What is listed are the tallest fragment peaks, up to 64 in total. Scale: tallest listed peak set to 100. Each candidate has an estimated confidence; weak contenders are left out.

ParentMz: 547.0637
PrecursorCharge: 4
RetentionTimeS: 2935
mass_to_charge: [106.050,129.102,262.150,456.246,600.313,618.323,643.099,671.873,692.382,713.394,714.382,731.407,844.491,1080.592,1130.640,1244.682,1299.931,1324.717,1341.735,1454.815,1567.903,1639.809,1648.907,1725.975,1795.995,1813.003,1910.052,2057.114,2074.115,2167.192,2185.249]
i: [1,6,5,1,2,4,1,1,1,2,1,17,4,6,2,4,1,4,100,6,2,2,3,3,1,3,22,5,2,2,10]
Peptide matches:
  KFPSGTLIPNGKRIIWDSR (99%)
Formula: C100H161N29O26
Precursor error: +4.1 ppm
Explained intensity: 83%
Bonds covered: 10 of 18
Protein's organism: Bos taurus
Neutral mass: 2184.226 Da
Stretches of unproven order: G5-T6, G11-D17, S18-R19
Interpreted peaks:
1341.735 y11+
1910.052 y17+
731.407 b7+
1454.815 y12+
2057.114 y18+
262.150 y2+
1324.717 y11-NH3+
618.323 b6+
844.491 b8+
1244.682 y10+
1813.003 y16+
1725.975 y15+
1567.903 y13+
713.394 b7-H2O+
1130.640 y9+
600.313 b6-H2O+
714.382 b7-NH3+
456.246 int. PSGTL

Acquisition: The sample material stems from Bos taurus. No protease was added before measurement.